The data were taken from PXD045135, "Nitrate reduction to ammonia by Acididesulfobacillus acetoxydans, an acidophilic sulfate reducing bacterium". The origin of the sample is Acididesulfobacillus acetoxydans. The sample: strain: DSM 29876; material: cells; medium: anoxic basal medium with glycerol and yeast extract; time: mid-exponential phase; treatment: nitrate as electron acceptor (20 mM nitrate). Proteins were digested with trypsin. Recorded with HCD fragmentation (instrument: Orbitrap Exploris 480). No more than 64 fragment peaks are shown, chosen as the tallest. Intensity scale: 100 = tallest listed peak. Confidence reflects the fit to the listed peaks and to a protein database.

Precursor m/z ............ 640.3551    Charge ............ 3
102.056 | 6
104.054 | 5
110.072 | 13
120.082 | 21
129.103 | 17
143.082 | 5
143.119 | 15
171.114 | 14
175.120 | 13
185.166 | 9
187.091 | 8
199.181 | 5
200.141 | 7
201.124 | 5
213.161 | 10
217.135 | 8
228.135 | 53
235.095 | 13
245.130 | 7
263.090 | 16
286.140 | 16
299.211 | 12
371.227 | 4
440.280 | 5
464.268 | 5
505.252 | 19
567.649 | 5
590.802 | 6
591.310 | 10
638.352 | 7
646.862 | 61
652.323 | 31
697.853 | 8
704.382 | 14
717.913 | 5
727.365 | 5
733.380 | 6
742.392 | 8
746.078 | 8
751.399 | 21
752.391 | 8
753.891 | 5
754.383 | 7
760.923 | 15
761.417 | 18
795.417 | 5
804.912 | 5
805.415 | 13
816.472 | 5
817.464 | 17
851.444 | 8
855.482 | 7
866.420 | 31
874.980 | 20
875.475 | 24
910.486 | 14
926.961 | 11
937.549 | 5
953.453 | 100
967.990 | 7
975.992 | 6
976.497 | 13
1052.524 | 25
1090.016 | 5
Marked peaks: [(175.12, "y1"), (646.86, "y10^2"), (704.38, "y11^2"), (760.92, "y12^2"), (817.46, "y13^2"), (874.98, "y14^2"), (910.49, "y15^2"), (171.11, "b2"), (286.14, "b3"), (638.35, "y10-NH3^2"), (143.12, "a2"), (102.06, "imm. E"), (120.08, "imm. F"), (875.48, "y14^2 iso1")]
Leading candidate: VADLLDPEEFAFKLRR
Certainty: 90%
Chemical formula: C88H139N23O25 | Precursor mass error: +6.4 ppm | Share of listed intensity explained: 29% | Source protein: Adenylosuccinate synthetase (purA, A0A8S0WE23) | Protein positions: 147-162 | Organism: Acididesulfobacillus acetoxydans | Measured neutral mass: 1918.043 Da | Stretches of unproven order: P7-R15